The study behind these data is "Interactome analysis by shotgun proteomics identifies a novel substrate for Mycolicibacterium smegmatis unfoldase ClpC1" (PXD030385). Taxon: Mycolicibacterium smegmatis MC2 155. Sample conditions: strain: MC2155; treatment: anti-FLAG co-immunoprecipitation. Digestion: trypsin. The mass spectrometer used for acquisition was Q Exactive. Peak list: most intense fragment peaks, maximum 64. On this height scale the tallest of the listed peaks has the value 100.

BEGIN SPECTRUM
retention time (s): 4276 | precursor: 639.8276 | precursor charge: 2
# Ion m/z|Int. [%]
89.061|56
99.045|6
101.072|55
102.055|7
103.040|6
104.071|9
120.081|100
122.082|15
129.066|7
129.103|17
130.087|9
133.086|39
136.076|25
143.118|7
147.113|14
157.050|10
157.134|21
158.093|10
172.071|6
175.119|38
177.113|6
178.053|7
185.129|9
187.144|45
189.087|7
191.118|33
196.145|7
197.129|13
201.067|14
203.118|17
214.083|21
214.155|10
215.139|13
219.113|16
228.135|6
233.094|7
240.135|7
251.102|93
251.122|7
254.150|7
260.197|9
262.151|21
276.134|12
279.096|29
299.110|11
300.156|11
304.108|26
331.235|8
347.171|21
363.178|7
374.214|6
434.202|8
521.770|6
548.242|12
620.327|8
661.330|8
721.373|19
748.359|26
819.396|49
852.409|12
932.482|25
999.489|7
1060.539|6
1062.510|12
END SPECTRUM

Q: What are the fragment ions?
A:
immonium Q: 101.07
immonium F: 120.08
y1-17: 158.09
y1: 175.12
a2: 191.12
b2: 219.11
b3: 347.17
y4: 434.20
y10-18(2+): 521.77
y5: 548.24
y6: 661.33
y7: 748.36
y8: 819.40
y9: 932.48
y10: 1060.54

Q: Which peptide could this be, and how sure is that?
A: AFQIASLNGSDR
Reliability: high, 99%
Alternatives: none